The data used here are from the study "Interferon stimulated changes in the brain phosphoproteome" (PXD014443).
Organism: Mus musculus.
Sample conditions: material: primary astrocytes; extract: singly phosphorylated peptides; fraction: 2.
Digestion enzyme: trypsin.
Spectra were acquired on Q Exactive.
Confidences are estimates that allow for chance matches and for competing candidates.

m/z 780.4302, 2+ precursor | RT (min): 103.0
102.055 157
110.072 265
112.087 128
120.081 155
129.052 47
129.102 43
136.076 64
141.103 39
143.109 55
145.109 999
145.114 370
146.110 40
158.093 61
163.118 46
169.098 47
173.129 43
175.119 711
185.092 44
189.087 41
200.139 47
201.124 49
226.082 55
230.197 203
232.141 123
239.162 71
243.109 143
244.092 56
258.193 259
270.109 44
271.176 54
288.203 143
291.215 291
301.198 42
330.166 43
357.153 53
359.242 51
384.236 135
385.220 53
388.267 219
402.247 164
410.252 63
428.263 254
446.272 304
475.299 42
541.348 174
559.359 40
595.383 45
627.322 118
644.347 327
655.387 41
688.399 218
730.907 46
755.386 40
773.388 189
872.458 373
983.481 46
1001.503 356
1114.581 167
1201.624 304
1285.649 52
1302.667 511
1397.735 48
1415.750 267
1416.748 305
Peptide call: (itraq4)-ITSLEVENQNLR (prob. 99%)
Modifications: an iTRAQ 4-plex tag on the N-terminus
Explained intensity: 71%
Cleavages seen: 10 of 11
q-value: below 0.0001
Observed mass: 1558.846 Da
Assignments: 175.119 = y(1) | 288.203 = y(2) | 402.247 = y(3) | 644.347 = y(5) | 773.388 = y(6) | 872.458 = y(7) | 1001.503 = y(8) | 1114.581 = y(9) | 1201.624 = y(10) | 1302.667 = y(11) | 258.193 = b(1) | 359.242 = b(2) | 446.272 = b(3) | 559.359 = b(4) | 688.399 = b(5) | 158.093 = y(1)-17 | 271.176 = y(2)-17 | 384.236 = y(3)-18 | 385.220 = y(3)-17 | 627.322 = y(5)-17 | 755.386 = y(6)-18 | 983.481 = y(8)-18 | 1285.649 = y(11)-17 | 428.263 = b(3)-18 | 541.348 = b(4)-18 | 230.197 = a(1) | 173.129 = internal-SL-28 | 189.087 = internal-TS | 201.124 = internal-SL | 226.082 = internal-EN-18 | 243.109 = internal-NQ | 244.092 = internal-EN | 330.166 = internal-SLE | 357.153 = internal-NQN | 102.055 = imm(E) | 112.087 = imm(R-17) | 145.109 = tag ion